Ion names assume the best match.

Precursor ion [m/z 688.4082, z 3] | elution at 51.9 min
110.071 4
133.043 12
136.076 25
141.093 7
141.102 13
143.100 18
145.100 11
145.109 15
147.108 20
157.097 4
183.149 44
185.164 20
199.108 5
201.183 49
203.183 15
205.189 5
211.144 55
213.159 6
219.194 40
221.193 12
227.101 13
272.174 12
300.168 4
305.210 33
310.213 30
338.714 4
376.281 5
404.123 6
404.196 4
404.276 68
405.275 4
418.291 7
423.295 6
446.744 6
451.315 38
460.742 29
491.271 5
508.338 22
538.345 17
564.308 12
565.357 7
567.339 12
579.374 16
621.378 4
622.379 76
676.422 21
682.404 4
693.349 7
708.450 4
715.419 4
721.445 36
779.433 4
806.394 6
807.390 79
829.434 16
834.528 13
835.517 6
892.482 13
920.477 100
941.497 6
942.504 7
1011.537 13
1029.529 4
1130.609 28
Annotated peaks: 451.315 is y1 +K[+304.2054], 565.357 is y2 +N, 622.379 is y3 +G, 721.445 is y4 +V, 834.528 is y5 +L, 404.276 is b1 +[+304.2054]-V, 564.308 is b2 +C[+57.0215], 693.349 is b3 +E, 807.390 is b4 +N, 920.477 is b5 +I, 1130.609 is b7 +PI, 376.281 is a1, 892.482 is a5, 682.404 is parent-H2O+++, 310.213 is int. PIV, 404.123 is int. C[+57.0215]EN, 423.295 is int. IPIV, 133.043 is immonium C(cam), 305.210 is whole tag
Leading candidate: [+304.2054]-VC[+57.0215]ENIPIVLVGNK[+304.2054]
P(correct): 99%
Competing matches: none in contention
Mods: an iTRAQ 8-plex tag on the N-terminus, carbamidomethylation on C2 and an iTRAQ 8-plex tag on K13; Formula: C78[13C]14H159N23[15N]2O25S; Calculated mass: 2062.2070 Da; Precursor error: -2.1 ppm; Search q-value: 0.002; Order not shown by the fragments: P6-I7

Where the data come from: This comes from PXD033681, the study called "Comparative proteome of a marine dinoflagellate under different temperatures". Species sampled: Prorocentrum donghaiense. Experimental condition: material: cells; medium: K medium in filtered seawater (30 psu); itraq mix: 19, 22, 25 and 28 °C, two biological replicates each. The proteins were cleaved with trypsin. Recorded with HCD fragmentation (instrument: Q Exactive).